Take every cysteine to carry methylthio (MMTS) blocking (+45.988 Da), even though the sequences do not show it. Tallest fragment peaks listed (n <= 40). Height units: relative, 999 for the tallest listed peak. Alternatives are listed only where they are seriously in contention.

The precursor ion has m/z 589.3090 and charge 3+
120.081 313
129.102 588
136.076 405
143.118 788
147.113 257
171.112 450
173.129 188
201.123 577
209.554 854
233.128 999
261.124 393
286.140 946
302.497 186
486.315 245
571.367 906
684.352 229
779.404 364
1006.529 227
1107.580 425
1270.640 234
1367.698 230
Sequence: VADIPYTNINNEFKK
Estimated probability: 0.99
Molecular formula: C80H124N20O25
Precursor error: +0.3 ppm
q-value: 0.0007
Source protein: GST N-terminal domain-containing protein (faxc-1, Q9NA74)
Position in protein: 43-57
Organism: Caenorhabditis elegans
Neutral mass: 1764.905 Da
Order not fixed by the main ion series: V1-A2, N8-I9, N10-K14
Interpreted peaks:
ion	m/z
immonium F	120.08
y1-H2O	129.10
immonium Y	136.08
a2	143.12
y1	147.11
b2	171.11
internal PY-CO	233.13
internal PY	261.12
b3	286.14
y11^2	684.35
y6	779.40
y8	1006.53
y9	1107.58
y10	1270.64
y11	1367.70

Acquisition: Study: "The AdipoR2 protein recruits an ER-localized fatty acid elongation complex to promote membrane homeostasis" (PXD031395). Species in the dataset: Caenorhabditis elegans and Homo sapiens. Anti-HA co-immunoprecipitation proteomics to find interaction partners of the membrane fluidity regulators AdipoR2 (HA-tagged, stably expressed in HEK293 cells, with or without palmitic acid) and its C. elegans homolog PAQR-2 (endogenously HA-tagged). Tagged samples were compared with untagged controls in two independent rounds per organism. The sample: material: whole worms; genotype: HA::PAQR-2 (endogenous tag); extract: anti-HA immunoprecipitate; method: Q Exactive HF, HCD. Proteins were subjected to digestion with trypsin. Which fragmentation method? HCD.